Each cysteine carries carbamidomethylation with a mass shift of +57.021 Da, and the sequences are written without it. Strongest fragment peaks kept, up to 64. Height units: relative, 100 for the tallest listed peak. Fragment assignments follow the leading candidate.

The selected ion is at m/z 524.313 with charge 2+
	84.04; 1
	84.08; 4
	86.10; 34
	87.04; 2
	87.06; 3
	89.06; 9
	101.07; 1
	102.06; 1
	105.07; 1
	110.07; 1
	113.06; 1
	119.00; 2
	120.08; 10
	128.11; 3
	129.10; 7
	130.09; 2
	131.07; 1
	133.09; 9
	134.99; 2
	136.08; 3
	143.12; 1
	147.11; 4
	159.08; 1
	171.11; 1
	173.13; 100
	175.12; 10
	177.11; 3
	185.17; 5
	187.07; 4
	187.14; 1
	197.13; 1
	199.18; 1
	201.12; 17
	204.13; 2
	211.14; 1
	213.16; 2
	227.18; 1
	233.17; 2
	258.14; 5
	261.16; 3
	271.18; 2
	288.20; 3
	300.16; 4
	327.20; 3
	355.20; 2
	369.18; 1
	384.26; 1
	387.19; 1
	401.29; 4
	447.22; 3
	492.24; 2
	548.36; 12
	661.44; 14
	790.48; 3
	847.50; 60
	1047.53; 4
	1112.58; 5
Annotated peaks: [(175.12, "y1 +R"), (288.20, "y2 +L"), (401.29, "y3 +I"), (548.36, "y4 +F"), (661.44, "y5 +L"), (790.48, "y6 +E"), (847.50, "y7 +G"), (201.12, "b2 +SI"), (258.14, "b3 +G"), (387.19, "b4 +E"), (271.18, "y2-17"), (384.26, "y3-17"), (369.18, "b4-18"), (173.13, "a2"), (143.12, "int(IG-28)"), (159.08, "int(GE-28)"), (171.11, "int(IG)"), (187.07, "int(GE)"), (199.18, "int(IL-28)"), (227.18, "int(IL)"), (233.17, "int(LF-28)"), (261.16, "int(LF)"), (300.16, "int(IGE)"), (447.22, "int(GELF)"), (84.04, "imm(E-18)"), (86.10, "imm(L/I)"), (102.06, "imm(E)"), (120.08, "imm(F)")]
Sequence: SIGELFILR (99%)
Monoisotopic mass: 1046.6124 Da
Matched intensity: 77%
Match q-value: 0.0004
Protein match: Sporulation protein RMD1 (RMD1, Q03441)
Taxon: Saccharomyces cerevisiae
Observed mass: 1046.611 Da
Stretches of unproven order: S1-I2

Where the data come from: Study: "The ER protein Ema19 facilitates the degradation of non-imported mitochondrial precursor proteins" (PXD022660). The study's record names Chlamydomonas reinhardtii and Saccharomyces cerevisiae. The proteins were cleaved with trypsin. Which instrument? Q Exactive HF. These are deconvoluted peaks, so an ion of higher charge, the precursor included, can appear at its 1+ m/z.